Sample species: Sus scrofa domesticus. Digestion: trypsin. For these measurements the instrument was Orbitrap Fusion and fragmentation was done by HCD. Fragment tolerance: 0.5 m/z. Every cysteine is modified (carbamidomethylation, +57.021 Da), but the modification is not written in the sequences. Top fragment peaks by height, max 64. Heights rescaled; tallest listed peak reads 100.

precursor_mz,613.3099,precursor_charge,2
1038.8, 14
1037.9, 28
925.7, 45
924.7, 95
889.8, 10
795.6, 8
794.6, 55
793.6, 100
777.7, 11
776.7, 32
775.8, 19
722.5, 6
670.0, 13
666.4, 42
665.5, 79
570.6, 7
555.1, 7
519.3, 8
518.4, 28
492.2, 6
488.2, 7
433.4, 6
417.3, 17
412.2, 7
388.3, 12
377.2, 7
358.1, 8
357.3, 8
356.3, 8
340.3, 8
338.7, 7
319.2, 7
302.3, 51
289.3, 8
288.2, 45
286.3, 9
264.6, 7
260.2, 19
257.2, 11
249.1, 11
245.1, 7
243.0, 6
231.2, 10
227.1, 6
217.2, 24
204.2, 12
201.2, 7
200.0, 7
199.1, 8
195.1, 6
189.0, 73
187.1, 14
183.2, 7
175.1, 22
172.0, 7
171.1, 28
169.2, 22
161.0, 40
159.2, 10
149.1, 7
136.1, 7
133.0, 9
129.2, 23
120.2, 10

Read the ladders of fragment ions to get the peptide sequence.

In neutral form, the 2+ precursor at m/z 613.3099 has a mass of 1224.605 Da.

The y series is read from the C-terminus and starts from water plus a proton (19.018):
y1 175.1: +156.1 = R
y2 288.2: +113.1 = L/I
y3 417.3: +129.1 = E
y4 518.4: +101.1 = T
y5 665.5: +147.1 = F
y6 793.6: +128.1 = K/Q
y7 924.7: +131.1 = M
y8 1037.9: +113.2 = L/I
From the last y ion up to MH+: 187.7 = a mass that would fit G + M, or S + T

The b ions, taken from the N-terminus, build up from a proton (1.007):
b2 189.0: +188.0 = a mass that would fit G + M, or S + T
b3 302.3: +113.3 = L/I
b4 433.4: +131.1 = M

Putting the steps together: (188.0 Da)LM(K/Q)FTELR. This is not a full sequence. Mass does not tell L from I, so L stands for either.

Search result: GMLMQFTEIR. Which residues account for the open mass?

- GM: calculated 188.062, observed 188.0
Total: 1224.600 Da calculated, 1224.605 Da from the precursor.

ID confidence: almost certain
Marked peaks: 120.2 (Imm-F) | 161.0 (a2) | 171.1 (b2-18) | 175.1 (y1) | 189.0 (b2) | 288.2 (y2) | 302.3 (b3) | 417.3 (y3) | 433.4 (b4) | 518.4 (y4) | 519.3 (y4 13C) | 665.5 (y5) | 666.4 (y5 13C) | 793.6 (y6) | 794.6 (y6 13C) | 924.7 (y7) | 925.7 (y7 13C) | 1037.9 (y8) | 1038.8 (y8 13C)